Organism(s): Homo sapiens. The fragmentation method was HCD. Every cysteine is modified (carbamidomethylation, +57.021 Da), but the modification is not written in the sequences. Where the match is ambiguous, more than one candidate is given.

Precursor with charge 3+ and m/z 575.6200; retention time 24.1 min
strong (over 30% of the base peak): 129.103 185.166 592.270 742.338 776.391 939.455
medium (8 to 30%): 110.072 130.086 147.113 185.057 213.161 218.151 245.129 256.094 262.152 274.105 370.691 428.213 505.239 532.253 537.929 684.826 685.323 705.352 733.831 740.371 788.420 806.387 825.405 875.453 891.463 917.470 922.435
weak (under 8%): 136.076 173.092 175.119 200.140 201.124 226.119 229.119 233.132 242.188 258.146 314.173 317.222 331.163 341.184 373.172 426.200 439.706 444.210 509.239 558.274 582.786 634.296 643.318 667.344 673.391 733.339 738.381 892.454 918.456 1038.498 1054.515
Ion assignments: imm(H) 110.072; y(1)-H2O 129.103; y(1)-NH3 130.086; y(1) 147.113; y(2)-H2O 200.140; y(2)-NH3 201.124; y(2) 218.151; b(2) 242.188; y(3) 317.222; y(14)+++ 537.929; y(10)-H2O++ 582.786; y(6) 673.391; y(12)++ 684.826; y(12)++ isotope 685.323; y(13)-H2O++ 733.339; y(13)-NH3++ 733.831; y(13)++ 742.338; y(7) 788.420; y(14)++ 806.387; y(8) 917.470; y(9) 1054.515
First choice: IKDGEQHEDLNEVAK
Conf.: very strong
Modified residues: none; Intensity explained: 41%; Bond coverage: 10 of 14; Source protein: Apoptosis-inducing factor 1, mitochondrial (AIFM1, O95831); Location: 592-606; Organism: Homo sapiens; Neutral mass: 1723.838 Da; Stretches of unproven order: G4-Q6, L10-E12